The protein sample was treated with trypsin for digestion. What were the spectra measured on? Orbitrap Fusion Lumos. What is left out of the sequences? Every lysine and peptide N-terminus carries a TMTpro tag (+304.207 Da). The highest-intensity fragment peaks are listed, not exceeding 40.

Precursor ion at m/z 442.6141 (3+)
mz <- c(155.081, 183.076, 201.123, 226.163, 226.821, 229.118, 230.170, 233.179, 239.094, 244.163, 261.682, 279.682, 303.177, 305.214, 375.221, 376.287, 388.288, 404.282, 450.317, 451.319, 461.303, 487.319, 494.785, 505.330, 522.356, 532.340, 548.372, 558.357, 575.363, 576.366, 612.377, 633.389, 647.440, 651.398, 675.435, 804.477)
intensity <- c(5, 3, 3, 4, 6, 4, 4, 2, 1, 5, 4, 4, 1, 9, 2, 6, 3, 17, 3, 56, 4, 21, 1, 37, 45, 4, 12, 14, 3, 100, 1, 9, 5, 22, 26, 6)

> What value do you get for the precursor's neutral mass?
1324.820 Da; that is (m/z − 1.00728) times 3.

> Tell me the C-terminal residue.
That is lysine (K).

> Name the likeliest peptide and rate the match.
- VTAVEAK (95%)

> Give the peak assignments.
mz,ion
451.319,y1
226.163,y1 2+
522.356,y2
261.682,y2 2+
651.398,y3
404.282,b1
505.330,b2
576.366,b3
675.435,b4
804.477,b5
633.389,y3-H2O
487.319,b2-H2O
558.357,b3-H2O
376.287,a1
548.372,a3
647.440,a4
201.123,int(VE-CO)
229.118,int(VE)
305.214,intact tag